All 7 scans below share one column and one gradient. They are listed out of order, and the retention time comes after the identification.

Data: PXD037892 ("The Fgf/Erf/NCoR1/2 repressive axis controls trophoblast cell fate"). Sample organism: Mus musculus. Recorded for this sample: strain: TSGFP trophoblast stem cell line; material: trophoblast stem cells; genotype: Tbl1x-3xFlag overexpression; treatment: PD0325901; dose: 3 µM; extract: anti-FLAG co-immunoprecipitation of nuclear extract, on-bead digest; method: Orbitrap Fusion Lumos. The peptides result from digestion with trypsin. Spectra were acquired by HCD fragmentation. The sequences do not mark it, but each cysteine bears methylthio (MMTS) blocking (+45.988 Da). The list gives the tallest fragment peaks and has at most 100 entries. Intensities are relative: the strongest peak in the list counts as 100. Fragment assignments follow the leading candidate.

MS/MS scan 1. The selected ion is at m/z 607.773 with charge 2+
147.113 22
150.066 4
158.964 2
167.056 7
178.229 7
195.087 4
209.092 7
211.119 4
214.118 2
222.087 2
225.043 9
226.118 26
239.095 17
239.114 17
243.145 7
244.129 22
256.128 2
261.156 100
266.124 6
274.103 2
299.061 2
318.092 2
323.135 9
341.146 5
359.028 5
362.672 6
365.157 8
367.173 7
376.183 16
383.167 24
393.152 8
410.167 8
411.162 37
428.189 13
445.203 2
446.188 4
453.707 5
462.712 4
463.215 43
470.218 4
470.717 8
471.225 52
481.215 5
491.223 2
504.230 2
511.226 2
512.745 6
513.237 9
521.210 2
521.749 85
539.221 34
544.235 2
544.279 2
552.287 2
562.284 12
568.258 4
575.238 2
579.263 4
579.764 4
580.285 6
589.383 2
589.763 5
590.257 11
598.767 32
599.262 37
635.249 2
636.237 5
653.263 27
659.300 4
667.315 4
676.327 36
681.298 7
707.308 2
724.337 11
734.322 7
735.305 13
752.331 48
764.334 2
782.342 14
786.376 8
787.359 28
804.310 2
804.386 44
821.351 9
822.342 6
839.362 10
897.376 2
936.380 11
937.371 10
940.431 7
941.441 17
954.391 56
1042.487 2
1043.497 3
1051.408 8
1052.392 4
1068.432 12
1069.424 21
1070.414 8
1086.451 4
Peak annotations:
147.11: y1 +K
261.16: y2 +N
376.18: y3 +D
463.22: y4 +S
562.28: y5 +V
676.33: y6 +N
804.39: y7 +Q
941.44: y8 +H
471.23: y8^2
1042.49: y9 +T
521.75: y9^2
579.26: y10^2 +D
274.10: b3 +GDT
411.16: b4 +H
539.22: b5 +Q
653.26: b6 +N
752.33: b7 +V
839.36: b8 +S
954.39: b9 +D
1068.43: b10 +N
243.15: y2-18
244.13: y2-17
445.20: y4-18
446.19: y4-17
659.30: y6-17
786.38: y7-18
787.36: y7-17
462.71: y8-17^2
512.75: y9-18^2
513.24: y9-17^2
393.15: b4-18
521.21: b5-18
635.25: b6-18
636.24: b6-17
734.32: b7-18
735.31: b7-17
821.35: b8-18
822.34: b8-17
936.38: b9-18
937.37: b9-17
1051.41: b10-17
383.17: a4
511.23: a5
724.34: a7
598.77: parent-18^2
599.26: parent-17^2
211.12: internal TH-28
214.12: internal NV
239.11: internal TH
266.12: internal HQ
367.17: internal THQ
481.22: internal THQN
579.76: y10^2 isotope
Peptide: GDTHQNVSDNK
Certainty: 99%
RT: 15.2 min

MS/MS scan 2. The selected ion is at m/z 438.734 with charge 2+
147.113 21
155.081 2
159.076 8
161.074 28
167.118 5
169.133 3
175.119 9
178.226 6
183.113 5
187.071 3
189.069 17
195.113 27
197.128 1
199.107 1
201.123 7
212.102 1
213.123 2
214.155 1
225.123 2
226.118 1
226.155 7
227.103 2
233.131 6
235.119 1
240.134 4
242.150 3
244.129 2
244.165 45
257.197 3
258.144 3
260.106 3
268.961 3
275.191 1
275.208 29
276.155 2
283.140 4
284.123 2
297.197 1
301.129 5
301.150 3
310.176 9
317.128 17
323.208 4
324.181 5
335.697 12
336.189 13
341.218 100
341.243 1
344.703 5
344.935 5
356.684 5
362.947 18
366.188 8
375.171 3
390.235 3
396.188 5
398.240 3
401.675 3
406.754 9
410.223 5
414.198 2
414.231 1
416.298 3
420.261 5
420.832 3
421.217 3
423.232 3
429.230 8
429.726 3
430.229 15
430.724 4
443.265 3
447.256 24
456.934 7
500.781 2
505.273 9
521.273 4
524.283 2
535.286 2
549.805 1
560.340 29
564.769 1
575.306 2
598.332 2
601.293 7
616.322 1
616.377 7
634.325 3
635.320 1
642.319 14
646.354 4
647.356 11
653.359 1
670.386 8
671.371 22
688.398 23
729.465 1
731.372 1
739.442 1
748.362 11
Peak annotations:
147.11: y1 +K
275.21: y2 +K
390.24: y3 +D
447.26: y4 +G
560.34: y5 +L
688.40: y6 +Q
344.70: y6^2
410.22: y7^2 +M
189.07: b2 +GM
317.13: b3 +Q
257.20: y2-18
670.39: y6-18
671.37: y6-17
335.70: y6-18^2
336.19: y6-17^2
161.07: a2
429.73: parent-18^2
301.15: internal GDK
414.20: internal QLGD
Peptide: GMQLGDKK
Certainty: 99%
RT: 18.7 min

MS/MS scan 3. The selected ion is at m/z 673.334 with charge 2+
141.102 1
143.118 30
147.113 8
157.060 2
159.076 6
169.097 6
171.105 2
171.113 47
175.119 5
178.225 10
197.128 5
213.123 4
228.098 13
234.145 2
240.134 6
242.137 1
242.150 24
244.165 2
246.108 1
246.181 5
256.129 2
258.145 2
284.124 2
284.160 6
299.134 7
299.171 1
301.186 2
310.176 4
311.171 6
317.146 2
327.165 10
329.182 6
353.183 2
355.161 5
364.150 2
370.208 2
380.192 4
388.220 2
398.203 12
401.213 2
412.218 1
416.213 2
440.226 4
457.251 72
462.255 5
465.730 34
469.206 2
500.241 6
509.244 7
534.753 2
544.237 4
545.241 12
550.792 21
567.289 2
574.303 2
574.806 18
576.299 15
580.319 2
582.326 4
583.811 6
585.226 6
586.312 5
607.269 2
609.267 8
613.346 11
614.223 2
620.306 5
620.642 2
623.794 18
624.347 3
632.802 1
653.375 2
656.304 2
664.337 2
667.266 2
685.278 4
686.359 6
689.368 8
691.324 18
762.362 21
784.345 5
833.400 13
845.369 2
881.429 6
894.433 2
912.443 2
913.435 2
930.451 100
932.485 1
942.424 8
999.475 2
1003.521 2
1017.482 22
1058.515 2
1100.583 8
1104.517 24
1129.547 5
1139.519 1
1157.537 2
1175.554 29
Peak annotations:
147.11: y1 +K
246.18: y2 +V
462.26: y4 +SE
576.30: y5 +N
691.32: y6 +N[Deamidated]
762.36: y7 +A
833.40: y8 +A
930.45: y9 +P
465.73: y9^2
1017.48: y10 +S
509.24: y10^2
1104.52: y11 +S
1175.55: y12 +A
171.11: b2 +AV
242.15: b3 +A
329.18: b4 +S
416.21: b5 +S
912.44: y9-18
999.48: y10-18
500.24: y10-18^2
1157.54: y12-18
311.17: b4-18
398.20: b5-18
143.12: a2
301.19: a4
388.22: a5
141.10: internal PA-28
159.08: internal AS
169.10: internal PA
228.10: internal ASS-18
240.13: internal PAA
246.11: internal ASS
256.13: internal SPA
258.15: internal VAS
327.17: internal SPAA
355.16: internal PAAN[Deamidated]
469.21: internal PAAN[Deamidated]N
Peptide: AVASSPAAN[Deamidated]NSEVK
Certainty: 95%
RT: 37.3 min

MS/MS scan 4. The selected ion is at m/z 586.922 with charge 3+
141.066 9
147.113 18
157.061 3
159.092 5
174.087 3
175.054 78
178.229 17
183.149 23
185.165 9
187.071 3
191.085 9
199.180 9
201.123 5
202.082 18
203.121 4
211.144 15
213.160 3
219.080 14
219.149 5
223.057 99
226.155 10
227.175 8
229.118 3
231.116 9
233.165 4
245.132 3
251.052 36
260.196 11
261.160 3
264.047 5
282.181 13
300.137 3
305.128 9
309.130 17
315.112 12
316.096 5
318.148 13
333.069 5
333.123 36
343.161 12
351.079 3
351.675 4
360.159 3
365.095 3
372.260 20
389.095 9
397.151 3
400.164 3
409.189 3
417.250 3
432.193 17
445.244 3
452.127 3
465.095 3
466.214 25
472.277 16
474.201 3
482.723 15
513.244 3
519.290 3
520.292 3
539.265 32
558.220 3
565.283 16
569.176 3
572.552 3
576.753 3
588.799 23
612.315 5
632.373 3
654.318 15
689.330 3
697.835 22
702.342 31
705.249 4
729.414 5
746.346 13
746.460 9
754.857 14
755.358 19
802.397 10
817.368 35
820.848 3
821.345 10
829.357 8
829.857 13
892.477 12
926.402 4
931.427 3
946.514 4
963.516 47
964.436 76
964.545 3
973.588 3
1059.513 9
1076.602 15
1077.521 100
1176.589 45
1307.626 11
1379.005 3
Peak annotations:
147.11: y1 +K
260.20: y2 +L
409.19: y3 +C
466.21: y4 +G
565.28: y5 +V
702.34: y6 +H
351.68: y6^2
817.37: y7 +D
964.44: y8 +F
482.72: y8^2
1077.52: y9 +L
539.27: y9^2
1176.59: y10 +V
588.80: y10^2
1307.63: y11 +M
654.32: y11^2
697.84: y12^2 +S
754.86: y13^2 +N
829.36: y14^2 +C
251.05: b2 +TC
365.10: b3 +N
452.13: b4 +S
343.16: y6-17^2
1059.51: y9-18
746.35: y13-17^2
820.85: y14-17^2
223.06: a2
174.09: internal NS-28
185.17: internal VL-28
191.09: internal SM-28
202.08: internal NS
203.12: internal MV-28
213.16: internal VL
219.08: internal SM
231.12: internal MV
233.17: internal LF-28
261.16: internal LF
264.05: internal CN
300.14: internal SMV-18
315.11: internal NSM-18
318.15: internal SMV
333.07: internal CNS-18
333.12: internal NSM
351.08: internal CNS
400.16: internal FDH
432.19: internal NSMV
513.24: internal LFDH
755.36: y13^2 isotope
829.86: y14^2 isotope
Peptide: TCNSMVLFDHVGCLK
Certainty: 99%
RT: 145.8 min

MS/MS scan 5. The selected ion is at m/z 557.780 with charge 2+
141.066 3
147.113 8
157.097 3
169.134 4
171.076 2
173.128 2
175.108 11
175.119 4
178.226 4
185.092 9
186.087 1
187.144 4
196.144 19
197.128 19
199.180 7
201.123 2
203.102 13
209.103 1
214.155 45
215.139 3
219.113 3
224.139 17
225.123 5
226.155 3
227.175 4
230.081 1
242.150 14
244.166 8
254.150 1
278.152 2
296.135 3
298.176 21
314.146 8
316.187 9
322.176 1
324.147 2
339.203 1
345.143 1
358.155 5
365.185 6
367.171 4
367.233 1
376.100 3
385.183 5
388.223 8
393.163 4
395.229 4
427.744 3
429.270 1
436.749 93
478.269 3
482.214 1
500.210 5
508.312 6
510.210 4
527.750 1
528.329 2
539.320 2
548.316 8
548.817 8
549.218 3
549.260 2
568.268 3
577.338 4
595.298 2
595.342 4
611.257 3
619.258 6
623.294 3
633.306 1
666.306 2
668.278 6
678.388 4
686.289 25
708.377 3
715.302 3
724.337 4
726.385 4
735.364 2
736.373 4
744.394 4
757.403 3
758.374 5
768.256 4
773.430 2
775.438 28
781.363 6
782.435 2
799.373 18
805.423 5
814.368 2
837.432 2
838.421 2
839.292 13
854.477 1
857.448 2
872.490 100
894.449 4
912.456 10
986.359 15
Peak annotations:
314.15: y3 +HTG
385.18: y4 +A
500.21: y5 +D
686.29: y6 +W
799.37: y7 +I
912.46: y8 +I
203.10: b2 +TT
316.19: b3 +I
429.27: b4 +I
296.14: y3-18
367.17: y4-18
668.28: y6-18
781.36: y7-18
894.45: y8-18
185.09: b2-18
298.18: b3-18
175.11: a2
510.21: internal WDAH
Peptide: TTIIWDAHTG
Certainty: 99%
RT: 95.7 min

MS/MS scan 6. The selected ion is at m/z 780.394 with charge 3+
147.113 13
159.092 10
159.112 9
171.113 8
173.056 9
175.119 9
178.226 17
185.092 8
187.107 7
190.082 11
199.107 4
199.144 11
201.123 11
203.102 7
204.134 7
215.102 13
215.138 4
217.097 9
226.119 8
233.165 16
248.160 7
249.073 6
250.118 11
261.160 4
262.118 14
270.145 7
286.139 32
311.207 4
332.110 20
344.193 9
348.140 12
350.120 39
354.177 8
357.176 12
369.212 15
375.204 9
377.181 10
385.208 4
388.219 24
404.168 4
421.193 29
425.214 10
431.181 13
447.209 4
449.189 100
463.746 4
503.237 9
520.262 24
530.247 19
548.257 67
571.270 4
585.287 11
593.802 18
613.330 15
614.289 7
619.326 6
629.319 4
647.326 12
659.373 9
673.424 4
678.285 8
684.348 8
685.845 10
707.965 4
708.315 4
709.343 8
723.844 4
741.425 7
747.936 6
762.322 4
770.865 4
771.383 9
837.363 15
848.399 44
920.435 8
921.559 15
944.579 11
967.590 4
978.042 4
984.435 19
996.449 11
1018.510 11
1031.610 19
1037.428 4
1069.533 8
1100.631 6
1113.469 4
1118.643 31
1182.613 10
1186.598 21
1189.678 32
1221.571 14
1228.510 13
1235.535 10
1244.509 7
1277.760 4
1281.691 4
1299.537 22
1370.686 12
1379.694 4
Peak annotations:
190.08: y2 +GN
614.29: y7
848.40: y9 +PH
1018.51: y11 +GI
1186.60: y13 +PA
593.80: y13^2
1370.69: y15 +PS
685.85: y15^2
215.10: b2 +VD
286.14: b3 +A
385.21: b4 +V
571.27: b6 +AD
684.35: b7 +L
771.38: b8 +S
173.06: y2-17
585.29: y13-17^2
187.11: a2
Peptide: VDAVADLSPTPSPAGIPHGPQAAGN
Certainty: 99%
RT: 117.7 min

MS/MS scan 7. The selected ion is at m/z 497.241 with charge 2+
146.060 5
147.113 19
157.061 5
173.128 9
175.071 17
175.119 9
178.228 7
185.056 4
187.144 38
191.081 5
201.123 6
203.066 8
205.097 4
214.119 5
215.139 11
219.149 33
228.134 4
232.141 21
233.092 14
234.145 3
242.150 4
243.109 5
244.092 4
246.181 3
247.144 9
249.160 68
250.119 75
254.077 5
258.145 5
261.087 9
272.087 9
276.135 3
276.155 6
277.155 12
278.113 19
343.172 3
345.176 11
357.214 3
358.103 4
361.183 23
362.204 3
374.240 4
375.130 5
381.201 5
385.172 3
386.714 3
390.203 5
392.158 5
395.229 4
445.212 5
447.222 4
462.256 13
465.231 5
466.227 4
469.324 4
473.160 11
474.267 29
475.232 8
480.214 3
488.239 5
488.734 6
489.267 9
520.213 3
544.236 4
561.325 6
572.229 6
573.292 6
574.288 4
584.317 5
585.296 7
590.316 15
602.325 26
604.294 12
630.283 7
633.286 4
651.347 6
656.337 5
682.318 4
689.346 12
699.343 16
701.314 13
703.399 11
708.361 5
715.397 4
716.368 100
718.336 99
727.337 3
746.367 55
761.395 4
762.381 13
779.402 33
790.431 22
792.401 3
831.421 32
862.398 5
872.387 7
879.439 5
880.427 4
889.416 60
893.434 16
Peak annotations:
175.12: y1 +R
232.14: y2 +G
361.18: y3 +E
474.27: y4 +L
602.33: y5 +Q
716.37: y6 +N
879.44: y7 +Y
278.11: b2 +NY
392.16: b3 +N
520.21: b4 +Q
343.17: y3-18
584.32: y5-18
585.30: y5-17
699.34: y6-17
862.40: y7-17
261.09: b2-17
375.13: b3-17
250.12: a2
488.24: parent-18^2
Peptide: NYNQLEGR
Certainty: 99%
RT: 43.7 min